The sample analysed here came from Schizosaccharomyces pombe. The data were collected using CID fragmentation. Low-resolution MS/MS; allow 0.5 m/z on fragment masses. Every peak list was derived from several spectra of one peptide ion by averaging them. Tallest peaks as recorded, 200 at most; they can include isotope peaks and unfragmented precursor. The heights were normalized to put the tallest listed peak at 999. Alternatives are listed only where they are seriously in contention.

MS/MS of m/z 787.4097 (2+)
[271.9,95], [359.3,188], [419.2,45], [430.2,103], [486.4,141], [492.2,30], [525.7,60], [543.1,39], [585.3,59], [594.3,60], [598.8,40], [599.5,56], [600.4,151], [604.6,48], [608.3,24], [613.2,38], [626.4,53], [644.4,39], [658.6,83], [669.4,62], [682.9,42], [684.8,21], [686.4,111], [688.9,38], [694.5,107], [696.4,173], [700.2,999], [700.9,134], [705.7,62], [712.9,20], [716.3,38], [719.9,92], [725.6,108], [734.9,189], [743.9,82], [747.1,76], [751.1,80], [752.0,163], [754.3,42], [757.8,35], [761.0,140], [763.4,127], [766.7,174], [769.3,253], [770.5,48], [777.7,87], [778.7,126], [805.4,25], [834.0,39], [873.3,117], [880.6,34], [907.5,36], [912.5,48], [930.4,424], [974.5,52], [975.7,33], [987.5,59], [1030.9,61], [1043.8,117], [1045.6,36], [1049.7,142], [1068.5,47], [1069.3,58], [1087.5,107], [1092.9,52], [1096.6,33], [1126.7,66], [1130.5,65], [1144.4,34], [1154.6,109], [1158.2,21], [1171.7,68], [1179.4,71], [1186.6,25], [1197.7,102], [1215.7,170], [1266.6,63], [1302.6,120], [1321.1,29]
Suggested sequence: TGVWSLGSWGIASPR (99%)
PTMs: none; Share of listed intensity explained: 29%; Protein: Uncharacterized J domain-containing protein C63.03 (SPCC63.03, Q9Y7T0); Protein positions: 307-321; Taxon: Schizosaccharomyces pombe
Identified fragments:
- 930.4: y9
- 769.3: y7-NH3
- 359.3: y3
- 1215.7: b12
- 600.4: y6
- 778.7: prec-H2O++
- 1302.6: b13
- 873.3: y8
- 430.2: y4
- 1197.7: b12-H2O
- 271.9: y2
- 1130.5: y11
- 626.4: b6-H2O
- 974.5: b9
- 912.5: y9-H2O
- 543.1: y5
- 644.4: b6
- 1144.4: b11